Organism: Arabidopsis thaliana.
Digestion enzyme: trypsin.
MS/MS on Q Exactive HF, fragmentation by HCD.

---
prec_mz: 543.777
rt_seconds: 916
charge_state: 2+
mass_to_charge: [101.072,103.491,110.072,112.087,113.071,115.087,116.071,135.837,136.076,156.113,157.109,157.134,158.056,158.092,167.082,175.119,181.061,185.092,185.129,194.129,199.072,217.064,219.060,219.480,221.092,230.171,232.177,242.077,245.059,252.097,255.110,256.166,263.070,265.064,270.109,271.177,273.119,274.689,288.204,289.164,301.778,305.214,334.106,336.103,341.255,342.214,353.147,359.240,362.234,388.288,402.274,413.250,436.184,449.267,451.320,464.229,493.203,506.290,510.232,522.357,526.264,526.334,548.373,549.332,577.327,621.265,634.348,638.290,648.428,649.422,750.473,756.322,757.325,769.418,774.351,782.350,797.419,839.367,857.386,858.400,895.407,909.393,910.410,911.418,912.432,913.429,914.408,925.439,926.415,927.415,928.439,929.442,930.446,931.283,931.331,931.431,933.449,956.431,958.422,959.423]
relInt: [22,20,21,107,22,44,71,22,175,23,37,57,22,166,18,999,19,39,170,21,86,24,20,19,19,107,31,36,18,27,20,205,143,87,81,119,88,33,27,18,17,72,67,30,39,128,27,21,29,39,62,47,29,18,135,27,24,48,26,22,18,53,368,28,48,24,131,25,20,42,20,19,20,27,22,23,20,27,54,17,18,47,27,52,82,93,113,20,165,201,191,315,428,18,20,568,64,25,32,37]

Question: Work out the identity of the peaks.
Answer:
175.119: y(1)
510.232: y(4)
638.290: y(6)
362.234: b(1)
449.267: b(2)
506.290: b(3)
577.327: b(4)
634.348: b(5)
797.419: b(6)
912.432: b(7)
157.109: y(1)-18
158.092: y(1)-17
273.119: y(2)-17
436.184: y(3)-17
493.203: y(4)-17
621.265: y(6)-17
549.332: a(4)
769.418: a(6)
112.087: Imm-R-17
136.076: Imm-Y
305.214: tag ion
913.429: b(7) isotope

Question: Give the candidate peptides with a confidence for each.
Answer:
- [+304.2071]-GSGAGYDR | confident

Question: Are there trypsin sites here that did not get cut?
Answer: None.

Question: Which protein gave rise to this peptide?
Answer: Proteasome subunit alpha type-6-B (PAA2, O81147), residues 4 to 11 (other genes whose proteins hold it: 3).